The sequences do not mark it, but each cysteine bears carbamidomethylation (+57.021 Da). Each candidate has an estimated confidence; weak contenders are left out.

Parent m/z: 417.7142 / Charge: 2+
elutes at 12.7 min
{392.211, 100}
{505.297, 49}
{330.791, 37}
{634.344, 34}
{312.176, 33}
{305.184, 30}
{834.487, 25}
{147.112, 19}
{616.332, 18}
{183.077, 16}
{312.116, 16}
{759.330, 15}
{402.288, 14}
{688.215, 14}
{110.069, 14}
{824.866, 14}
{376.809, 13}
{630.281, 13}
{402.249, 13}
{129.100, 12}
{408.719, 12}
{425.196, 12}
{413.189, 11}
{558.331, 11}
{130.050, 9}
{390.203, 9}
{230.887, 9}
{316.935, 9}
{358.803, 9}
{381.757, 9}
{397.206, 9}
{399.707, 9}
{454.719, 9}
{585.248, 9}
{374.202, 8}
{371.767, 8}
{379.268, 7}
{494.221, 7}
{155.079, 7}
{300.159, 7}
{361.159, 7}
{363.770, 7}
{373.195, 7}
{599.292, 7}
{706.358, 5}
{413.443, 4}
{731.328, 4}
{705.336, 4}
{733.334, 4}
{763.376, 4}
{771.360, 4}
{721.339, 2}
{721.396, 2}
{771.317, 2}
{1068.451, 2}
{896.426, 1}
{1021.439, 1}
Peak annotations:
ion	m/z
y1-H2O	129.100
y1	147.112
b2-H2O	183.077
y3	305.184
b3-H2O	312.116
y4-H2O	374.202
y4	392.211
b4-H2O	425.196
y5	505.297
y6-H2O	616.332
y6	634.344
Proposed sequence: EAELSSAK [confident, 99%]
Bond coverage: 5 of 7 | Protein's organism: Actinidia chinensis | Order not fixed by the main ion series: E1-A2, S6-A7

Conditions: The sample originates from Actinidia chinensis. Recorded for this sample: material: extracellular vesicles from pollen; treatment: germinated pollen; medium: germination medium (10% sucrose, boric acid, calcium nitrate). Cleavage enzyme: trypsin. The experiment used TripleTOF 6600 as its mass spectrometer.